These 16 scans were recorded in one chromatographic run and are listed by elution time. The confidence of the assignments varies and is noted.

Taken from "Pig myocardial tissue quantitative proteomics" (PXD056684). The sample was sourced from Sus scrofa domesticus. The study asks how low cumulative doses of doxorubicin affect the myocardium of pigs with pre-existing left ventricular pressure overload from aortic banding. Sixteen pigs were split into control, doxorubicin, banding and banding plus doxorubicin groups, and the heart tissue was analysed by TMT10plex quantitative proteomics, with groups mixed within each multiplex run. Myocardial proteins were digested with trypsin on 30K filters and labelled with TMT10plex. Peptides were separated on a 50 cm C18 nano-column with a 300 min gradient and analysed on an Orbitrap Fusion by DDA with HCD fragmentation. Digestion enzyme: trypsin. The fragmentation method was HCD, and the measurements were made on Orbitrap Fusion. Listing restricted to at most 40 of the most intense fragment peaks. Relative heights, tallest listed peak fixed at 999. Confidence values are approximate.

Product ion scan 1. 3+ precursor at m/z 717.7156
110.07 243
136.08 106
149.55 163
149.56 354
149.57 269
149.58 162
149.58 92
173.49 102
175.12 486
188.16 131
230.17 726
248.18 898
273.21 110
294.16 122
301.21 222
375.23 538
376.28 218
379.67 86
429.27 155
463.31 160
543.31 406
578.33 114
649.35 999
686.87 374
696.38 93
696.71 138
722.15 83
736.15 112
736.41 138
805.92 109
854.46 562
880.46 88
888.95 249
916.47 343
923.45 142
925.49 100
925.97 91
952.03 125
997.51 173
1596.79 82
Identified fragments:
175.12,y1
230.17,tag ion
273.21,a1
301.21,b1
375.23,y3
429.27,b2
543.31,b3
649.35,y12++
854.46,b6
888.95,b15++
916.47,y8
925.49,b7
925.97,y17++
Candidate: (tmt)-AQNPVDAPGRPEVTDVTR (90%)

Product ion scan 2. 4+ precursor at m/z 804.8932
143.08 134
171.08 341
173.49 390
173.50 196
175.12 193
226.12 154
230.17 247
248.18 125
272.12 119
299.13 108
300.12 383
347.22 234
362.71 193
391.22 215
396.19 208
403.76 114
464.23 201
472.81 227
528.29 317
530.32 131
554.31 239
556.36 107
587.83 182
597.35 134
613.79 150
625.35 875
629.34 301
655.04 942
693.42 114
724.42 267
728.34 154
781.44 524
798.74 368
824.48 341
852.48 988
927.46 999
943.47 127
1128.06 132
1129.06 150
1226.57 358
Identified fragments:
143.08,int(P(ox)G-CO)
171.08,int(P(ox)G)
175.12,y1
226.12,int(PQ)
230.17,tag ion
299.13,int(P(ox)GQ)
300.12,int(GEP(ox))
396.19,int(P(ox)GPQ)
464.23,y10++
528.29,y6
554.31,b4
597.35,a5
613.79,y13++
625.35,b5
629.34,y7
724.42,b6
781.44,b7
824.48,a8
852.48,b8
927.46,y10
1226.57,y13
Candidate: (tmt)-GPP(ox)GAVGAP(ox)GPQGFQGPAGEP(ox)GEP(ox)GQTGPAGAR (35%)

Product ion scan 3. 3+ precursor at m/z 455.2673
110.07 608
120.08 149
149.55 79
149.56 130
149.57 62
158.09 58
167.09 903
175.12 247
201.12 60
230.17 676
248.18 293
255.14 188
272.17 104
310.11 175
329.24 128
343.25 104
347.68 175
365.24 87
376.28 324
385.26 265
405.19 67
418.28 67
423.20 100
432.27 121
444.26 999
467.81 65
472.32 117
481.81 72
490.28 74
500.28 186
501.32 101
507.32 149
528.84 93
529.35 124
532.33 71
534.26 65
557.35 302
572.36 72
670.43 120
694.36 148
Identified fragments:
110.07,immonium H
158.09,y1-NH3
175.12,y1
230.17,tag ion
255.14,y2-NH3
272.17,y2
310.11,int(H(cam)D)
329.24,b1
347.68,y5++
385.26,y3
423.20,int(IH(cam)D)
444.26,b2
490.28,b6++
500.28,y4
529.35,a3
557.35,b3
670.43,b4
694.36,y5
Candidate: (tmt)-VDIIH(cam)DLPR (75%)

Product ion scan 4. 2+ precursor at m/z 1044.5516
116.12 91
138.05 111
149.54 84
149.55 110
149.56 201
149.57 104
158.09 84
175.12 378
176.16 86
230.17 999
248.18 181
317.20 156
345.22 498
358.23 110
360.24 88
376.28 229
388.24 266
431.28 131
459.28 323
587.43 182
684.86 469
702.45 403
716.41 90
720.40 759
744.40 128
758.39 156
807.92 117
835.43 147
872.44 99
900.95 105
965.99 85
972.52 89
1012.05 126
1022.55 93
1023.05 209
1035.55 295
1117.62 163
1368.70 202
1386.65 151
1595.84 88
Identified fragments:
158.09,y1-NH3
175.12,y1
230.17,tag ion
345.22,y3
587.43,b1
684.86,b8++
702.45,b2
720.40,y6
758.39,b9++
807.92,b10++
835.43,y7
872.44,b11++
900.95,b12++
1035.55,p-H2O++
1368.70,b8
1386.65,y12
Candidate: (tmt)-K(tmt)DTGTYEDFVEGLR (99%)

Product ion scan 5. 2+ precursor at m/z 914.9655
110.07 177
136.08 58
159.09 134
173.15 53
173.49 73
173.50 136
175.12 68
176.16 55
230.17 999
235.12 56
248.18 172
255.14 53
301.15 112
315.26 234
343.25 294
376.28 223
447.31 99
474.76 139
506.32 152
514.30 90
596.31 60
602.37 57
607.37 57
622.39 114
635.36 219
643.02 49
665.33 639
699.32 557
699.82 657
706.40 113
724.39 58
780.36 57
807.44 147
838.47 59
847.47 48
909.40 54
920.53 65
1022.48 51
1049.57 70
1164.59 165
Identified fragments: nothing assigned
Candidate: none found

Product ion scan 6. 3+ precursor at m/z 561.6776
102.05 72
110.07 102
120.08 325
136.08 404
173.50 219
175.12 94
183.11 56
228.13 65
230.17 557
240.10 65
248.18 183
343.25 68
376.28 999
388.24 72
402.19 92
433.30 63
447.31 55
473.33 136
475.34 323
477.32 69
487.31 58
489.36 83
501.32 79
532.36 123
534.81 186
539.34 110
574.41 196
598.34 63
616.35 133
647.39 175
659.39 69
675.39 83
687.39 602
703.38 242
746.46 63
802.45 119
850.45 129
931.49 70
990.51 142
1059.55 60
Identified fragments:
102.05,immonium E
136.08,immonium Y
230.17,tag ion
376.28,y1
388.24,a2
475.34,y2
501.32,a3
574.41,y3
598.34,b4-H2O
616.35,b4
659.39,a5
687.39,b5
850.45,b6
990.51,b8-H2O
Candidate: (tmt)-GELSAYASVVVK(tmt) picked at isotope +2 (90%)

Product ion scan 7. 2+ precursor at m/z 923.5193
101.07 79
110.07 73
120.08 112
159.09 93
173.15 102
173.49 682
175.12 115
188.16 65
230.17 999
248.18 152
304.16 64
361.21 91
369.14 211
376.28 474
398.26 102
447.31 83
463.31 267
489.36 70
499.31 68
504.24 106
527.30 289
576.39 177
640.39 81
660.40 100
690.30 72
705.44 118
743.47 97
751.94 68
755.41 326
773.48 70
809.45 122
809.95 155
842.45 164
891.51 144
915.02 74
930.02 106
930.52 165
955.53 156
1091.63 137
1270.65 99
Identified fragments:
159.09,immonium W
230.17,tag ion
376.28,y1
398.26,b2
463.31,y2
499.31,a3
527.30,b3
576.39,y3
640.39,b4
705.44,y4
755.41,b5
842.45,b6
891.51,y5
915.02,p-NH3++
955.53,b7
1091.63,y7
1270.65,b9
Candidate: (tmt)-PAEIDSLWEISK(tmt) (99%)

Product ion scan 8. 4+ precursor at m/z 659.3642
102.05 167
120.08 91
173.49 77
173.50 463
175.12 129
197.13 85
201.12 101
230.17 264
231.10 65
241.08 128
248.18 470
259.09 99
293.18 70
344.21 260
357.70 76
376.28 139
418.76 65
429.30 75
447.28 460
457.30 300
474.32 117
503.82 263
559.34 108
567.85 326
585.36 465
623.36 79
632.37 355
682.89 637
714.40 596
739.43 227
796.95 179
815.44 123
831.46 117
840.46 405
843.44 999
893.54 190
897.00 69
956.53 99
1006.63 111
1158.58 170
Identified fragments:
102.05,immonium E
201.12,y2-H2O
230.17,tag ion
344.21,b1
429.30,a2
457.30,b2
585.36,b3
714.40,b4
815.44,a5
843.44,b5
956.53,b6
1158.58,b8
Candidate: (tmt)-NLQEEISDLTDQVSLSGK(tmt)SI (85%)

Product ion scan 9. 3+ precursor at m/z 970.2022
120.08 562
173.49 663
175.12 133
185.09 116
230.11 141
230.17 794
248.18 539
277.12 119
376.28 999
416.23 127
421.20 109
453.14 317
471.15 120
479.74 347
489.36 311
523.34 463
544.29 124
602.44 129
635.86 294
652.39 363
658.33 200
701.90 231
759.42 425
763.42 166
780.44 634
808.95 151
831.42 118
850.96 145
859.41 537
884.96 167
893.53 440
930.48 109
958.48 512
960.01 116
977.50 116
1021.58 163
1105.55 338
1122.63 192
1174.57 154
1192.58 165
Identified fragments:
120.08,immonium F
230.17,tag ion
376.28,y1
489.36,y2
602.44,y3
701.90,b8++
759.42,b9++
808.95,b10++
850.96,b11-NH3++
960.01,b13++
Candidate: (tmt)-SEFK(tmt)LELD(-h2o)DVTSNMEQIIK(tmt) (15%); or (tmt)-SEFK(tmt)LE(-h2o)LDDVTSNMEQIIK(tmt) (10%); or (tmt)-SE(-h2o)FK(tmt)LELDDVTSNMEQIIK(tmt) (10%)
These differ only in where the modification sits.

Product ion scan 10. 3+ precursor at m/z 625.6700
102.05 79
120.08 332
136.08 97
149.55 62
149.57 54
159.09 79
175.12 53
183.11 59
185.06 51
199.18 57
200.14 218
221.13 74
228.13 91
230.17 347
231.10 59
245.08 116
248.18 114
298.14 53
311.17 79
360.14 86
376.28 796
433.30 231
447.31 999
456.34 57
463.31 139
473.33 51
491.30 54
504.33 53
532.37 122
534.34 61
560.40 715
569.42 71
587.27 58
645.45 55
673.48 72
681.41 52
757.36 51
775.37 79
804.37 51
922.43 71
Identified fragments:
102.05,immonium E
120.08,immonium F
230.17,tag ion
376.28,y1
463.31,y2
534.34,y3
681.41,y4
757.36,b5-H2O
775.37,b5
922.43,b6
Candidate: (tmt)-EDAETFLSAFASK(tmt) picked at isotope +1 (99%)

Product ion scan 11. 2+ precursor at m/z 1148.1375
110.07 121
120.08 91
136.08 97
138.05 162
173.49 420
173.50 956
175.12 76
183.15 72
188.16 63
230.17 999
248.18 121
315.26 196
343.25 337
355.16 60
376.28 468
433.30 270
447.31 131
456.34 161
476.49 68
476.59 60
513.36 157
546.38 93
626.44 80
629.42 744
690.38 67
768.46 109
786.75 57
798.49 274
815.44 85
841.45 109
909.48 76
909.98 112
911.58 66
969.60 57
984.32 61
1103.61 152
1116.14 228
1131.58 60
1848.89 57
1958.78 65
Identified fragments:
136.08,immonium Y
230.17,tag ion
315.26,a1
343.25,b1
376.28,y1
433.30,y2
456.34,b2
513.36,b3
626.44,b4
629.42,y4
798.49,b6
911.58,b7
Candidate: (tmt)-ILGLGDLGC(cam)YGM(ox)GIPVGK(tmt) picked at isotope +1 (99%)

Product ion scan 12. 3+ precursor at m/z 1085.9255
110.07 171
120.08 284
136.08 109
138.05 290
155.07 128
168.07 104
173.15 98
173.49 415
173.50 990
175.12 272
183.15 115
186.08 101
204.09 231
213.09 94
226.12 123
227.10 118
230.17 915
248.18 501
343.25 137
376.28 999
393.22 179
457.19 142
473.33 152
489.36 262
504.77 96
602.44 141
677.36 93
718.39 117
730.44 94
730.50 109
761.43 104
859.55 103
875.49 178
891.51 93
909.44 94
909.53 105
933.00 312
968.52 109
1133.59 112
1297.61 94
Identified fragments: nothing assigned
Candidate: no reliable match

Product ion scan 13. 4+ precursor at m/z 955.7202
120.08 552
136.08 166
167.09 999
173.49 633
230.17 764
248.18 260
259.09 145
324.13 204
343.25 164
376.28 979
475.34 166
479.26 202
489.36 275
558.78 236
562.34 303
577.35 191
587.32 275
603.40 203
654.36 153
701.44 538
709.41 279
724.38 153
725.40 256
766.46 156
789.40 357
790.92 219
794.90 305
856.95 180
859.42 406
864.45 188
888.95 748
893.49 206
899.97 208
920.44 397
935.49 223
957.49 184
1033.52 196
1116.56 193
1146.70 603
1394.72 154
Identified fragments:
120.08,immonium F
136.08,immonium Y
230.17,tag ion
343.25,b1
376.28,y1
475.34,y2
577.35,b3
701.44,y4
Candidate: (tmt)-ISFPETAEEELEEITSENSDSIYSSTPEVK(tmt) picked at isotope +1 (60%)

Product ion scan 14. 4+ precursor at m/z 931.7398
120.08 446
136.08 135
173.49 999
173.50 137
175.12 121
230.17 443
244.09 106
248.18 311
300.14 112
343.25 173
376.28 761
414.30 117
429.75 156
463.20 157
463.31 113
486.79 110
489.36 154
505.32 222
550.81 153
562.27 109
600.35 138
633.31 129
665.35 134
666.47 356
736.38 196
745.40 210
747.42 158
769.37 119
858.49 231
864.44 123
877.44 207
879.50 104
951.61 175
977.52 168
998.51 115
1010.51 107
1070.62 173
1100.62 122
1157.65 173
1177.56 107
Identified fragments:
120.08,immonium F
175.12,y1
230.17,tag ion
600.35,b3
747.42,b4
877.44,b14++
1070.62,y10
1157.65,y11
1177.56,b20++
Candidate: (tmt)-QELFPFGPGHGDLELEAGDDLVSPALELSTALR picked at isotope +1 (90%)

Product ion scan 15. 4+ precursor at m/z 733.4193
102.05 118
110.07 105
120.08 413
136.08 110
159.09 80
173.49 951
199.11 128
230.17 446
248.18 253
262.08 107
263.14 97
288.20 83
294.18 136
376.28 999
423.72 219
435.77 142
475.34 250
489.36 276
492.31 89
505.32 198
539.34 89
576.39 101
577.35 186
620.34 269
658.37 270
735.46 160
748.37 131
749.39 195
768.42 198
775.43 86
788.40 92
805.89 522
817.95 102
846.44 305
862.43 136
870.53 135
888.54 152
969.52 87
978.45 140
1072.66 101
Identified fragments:
102.05,immonium E
230.17,tag ion
376.28,y1
489.36,y2
576.39,y3
658.37,b4
Candidate: (tmt)-LSNNPLTAAGVALLM(ox)EGLAGNTSLK(tmt) picked at isotope +1 (45%); or (tmt)-LSNNP(ox)LTAAGVALLMEGLAGNTSLK(tmt) picked at isotope +1 (10%)
These differ only in where the modification sits.

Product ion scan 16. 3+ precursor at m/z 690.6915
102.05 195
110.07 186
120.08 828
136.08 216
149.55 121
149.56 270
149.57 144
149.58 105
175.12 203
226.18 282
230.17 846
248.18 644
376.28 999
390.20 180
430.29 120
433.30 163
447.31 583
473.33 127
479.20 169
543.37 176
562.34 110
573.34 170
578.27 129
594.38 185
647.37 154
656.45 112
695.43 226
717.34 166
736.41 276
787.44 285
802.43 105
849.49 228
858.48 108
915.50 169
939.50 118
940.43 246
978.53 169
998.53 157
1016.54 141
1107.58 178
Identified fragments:
102.05,immonium E
120.08,immonium F
175.12,y1
230.17,tag ion
430.29,b2
479.20,y4
543.37,b3
578.27,y5
787.44,b5
858.48,b6
915.50,b7
940.43,y8
998.53,b8-H2O
1016.54,b8
Candidate: (tmt)-VTLEDAGTISFQVGSC(cam)R picked at isotope +1 (99%)